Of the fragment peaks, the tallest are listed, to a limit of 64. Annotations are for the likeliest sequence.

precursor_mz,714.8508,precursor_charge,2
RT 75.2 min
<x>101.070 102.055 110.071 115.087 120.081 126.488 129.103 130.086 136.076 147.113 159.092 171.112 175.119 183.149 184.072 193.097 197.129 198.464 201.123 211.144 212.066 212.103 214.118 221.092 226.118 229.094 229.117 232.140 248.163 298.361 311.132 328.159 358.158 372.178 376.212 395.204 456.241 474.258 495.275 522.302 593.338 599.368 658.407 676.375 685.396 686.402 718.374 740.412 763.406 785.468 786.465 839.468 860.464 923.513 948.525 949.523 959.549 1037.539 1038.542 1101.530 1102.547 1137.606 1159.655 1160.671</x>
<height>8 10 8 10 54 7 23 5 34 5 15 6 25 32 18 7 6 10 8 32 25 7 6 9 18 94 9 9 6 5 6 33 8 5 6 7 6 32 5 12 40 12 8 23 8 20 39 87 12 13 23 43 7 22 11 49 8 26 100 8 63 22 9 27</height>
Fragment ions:
y1 +R: 175.119
y4 +SFI: 522.302
y5 +A: 593.338
y6 +F: 740.412
y7 +V: 839.468
y9 +DM(+15.99): 1101.530
b2 +NN: 229.094
b3 +V: 328.159
y9-CH4SO: 1037.539
b2-NH3: 212.066
b3-NH3: 311.132
immonium F: 120.081
Possible peptides:
* NNVDM(+15.99)VFASFIR (0.99)
Formula: C63H97N17O19S; Calculated monoisotopic mass: 1427.6867 Da; Protein match: Pyruvate kinase (SMACR_04927, A0A8S8ZME6); Protein positions: 218-229; Protein's organism: Sordaria macrospora; Neutral mass: 1427.687 Da

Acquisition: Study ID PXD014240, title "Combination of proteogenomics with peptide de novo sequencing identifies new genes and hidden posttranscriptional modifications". Species of origin: Sordaria macrospora. Sample details: strain: R19027 (wild type); genotype: wild type; genome: PRJNA391581; material: mycelium; time: 7 days; medium: BMM liquid medium; method: trypsin digestion, pH 8. Proteins were subjected to digestion with trypsin.